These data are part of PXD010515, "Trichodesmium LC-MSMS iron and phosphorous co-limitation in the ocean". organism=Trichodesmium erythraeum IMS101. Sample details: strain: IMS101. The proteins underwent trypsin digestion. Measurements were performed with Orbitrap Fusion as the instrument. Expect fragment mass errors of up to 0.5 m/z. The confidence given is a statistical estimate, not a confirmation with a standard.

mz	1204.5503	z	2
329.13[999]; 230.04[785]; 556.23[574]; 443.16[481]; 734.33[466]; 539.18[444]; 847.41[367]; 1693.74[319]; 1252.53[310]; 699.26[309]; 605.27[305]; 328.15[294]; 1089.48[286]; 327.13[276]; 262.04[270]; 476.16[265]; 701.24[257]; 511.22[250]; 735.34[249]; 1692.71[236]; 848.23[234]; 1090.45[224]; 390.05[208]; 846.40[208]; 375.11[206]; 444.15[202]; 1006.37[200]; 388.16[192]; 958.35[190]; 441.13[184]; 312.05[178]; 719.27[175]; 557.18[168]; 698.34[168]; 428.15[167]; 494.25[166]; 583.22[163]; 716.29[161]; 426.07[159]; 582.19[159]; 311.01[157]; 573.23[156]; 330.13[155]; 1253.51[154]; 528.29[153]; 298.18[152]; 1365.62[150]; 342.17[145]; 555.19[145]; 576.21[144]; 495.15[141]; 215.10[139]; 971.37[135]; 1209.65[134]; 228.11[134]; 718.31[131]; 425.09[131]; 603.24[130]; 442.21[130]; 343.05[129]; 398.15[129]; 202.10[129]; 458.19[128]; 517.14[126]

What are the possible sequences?
NDVNLC(+57.02)PDDLYNQIEETIDK
Estimated confidence: firm
Other possibilities: none close

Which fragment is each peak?
202.10 a2; 230.04 b2; 262.04 y2; 311.01 b3-18; 312.05 b3-17; 329.13 b3; 375.11 y3; 425.09 b4-18; 426.07 b4-17; 443.16 b4; 458.19 y4-18; 476.16 y4; 528.29 a5; 539.18 b5-17; 556.23 b5; 557.18 b5 M+1; 605.27 y5; 698.34 b6-18; 699.26 b6-17; 716.29 b6; 734.33 y6; 735.34 y6 M+1; 847.41 y7; 848.23 y7 M+1; 958.35 y8-17; 1089.48 y9; 1090.45 y9 M+1; 1252.53 y10; 1253.51 y10 M+1; 1365.62 y11; 1692.71 y14

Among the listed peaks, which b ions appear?
b2, b3, b4, b5 and b6.